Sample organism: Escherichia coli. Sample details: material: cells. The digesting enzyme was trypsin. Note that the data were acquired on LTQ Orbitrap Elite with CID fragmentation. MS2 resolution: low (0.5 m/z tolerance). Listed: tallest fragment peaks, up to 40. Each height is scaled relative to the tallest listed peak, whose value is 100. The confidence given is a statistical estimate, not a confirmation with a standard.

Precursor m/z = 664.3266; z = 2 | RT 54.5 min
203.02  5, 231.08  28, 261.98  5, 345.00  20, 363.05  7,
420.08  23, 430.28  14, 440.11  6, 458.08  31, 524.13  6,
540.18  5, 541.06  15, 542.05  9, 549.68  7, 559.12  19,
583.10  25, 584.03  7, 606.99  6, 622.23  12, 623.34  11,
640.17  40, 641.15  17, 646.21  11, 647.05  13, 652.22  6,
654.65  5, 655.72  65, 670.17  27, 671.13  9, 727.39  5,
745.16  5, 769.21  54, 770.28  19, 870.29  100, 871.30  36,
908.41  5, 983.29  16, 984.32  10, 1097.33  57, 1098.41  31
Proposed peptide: TENLTVSYGTDK
Posterior probability: 0.99
Also possible: -
Modifications: none; Formula: C56H90N14O23; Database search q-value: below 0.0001; From protein: Fe(3+) dicitrate transport ATP-binding protein FecE (fecE, P15031); Location: 5-16; Organism: Escherichia coli; Neutral mass: 1326.639 Da; Order taken from the database: T1-E2, D11-K12
Marked peaks: a(2)+ 203.02, b(2)+ 231.08, y(2)+ 261.98, b(3)+ 345.00, y(3)+ 363.05, y(4)+ 420.08, b(4)-H2O+ 440.11, b(4)+ 458.08, y(10)-H2O++ 540.18, b(5)-H2O+ 541.06, y(10)++ 549.68, b(5)+ 559.12, y(5)+ 583.10, y(5)+ M+1 584.03, b(6)-H2O+ 640.17, y(6)-H2O+ 652.22, y(6)+ 670.17, y(6)+ M+1 671.13, b(7)+ 745.16, y(7)+ 769.21, y(7)+ M+1 770.28, y(8)+ 870.29, y(8)+ M+1 871.30, b(8)+ 908.41, y(9)+ 983.29, y(9)+ M+1 984.32, y(10)+ 1097.33, y(10)+ M+1 1098.41